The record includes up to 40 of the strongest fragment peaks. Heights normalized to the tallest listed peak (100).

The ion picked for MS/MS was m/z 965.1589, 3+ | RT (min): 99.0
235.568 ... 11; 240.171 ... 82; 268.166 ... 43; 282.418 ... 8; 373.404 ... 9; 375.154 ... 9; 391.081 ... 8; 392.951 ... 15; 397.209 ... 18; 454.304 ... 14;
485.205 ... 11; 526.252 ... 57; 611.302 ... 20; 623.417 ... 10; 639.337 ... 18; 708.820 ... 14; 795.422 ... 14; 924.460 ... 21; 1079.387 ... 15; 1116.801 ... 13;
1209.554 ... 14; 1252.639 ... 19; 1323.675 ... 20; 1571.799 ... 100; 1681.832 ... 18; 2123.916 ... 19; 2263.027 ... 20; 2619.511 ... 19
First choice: (+57.02)-PIEELFVQSIDELASQIELAHQNGR, 35%; else something else, 65%
Identified fragments:
* 240.171 = a2
* 268.166 = b2
* 397.209 = b3
* 526.252 = b4
* 611.302 = y5
* 639.337 = b5
* 795.422 = y7
* 924.460 = y8
* 1252.639 = y11
* 1323.675 = y12

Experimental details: The sample comes from Schistosoma mansoni. Conditions of this sample: material: esophageal fragment; time: adult, 45 days after mouse infection. Proteins were subjected to digestion with trypsin.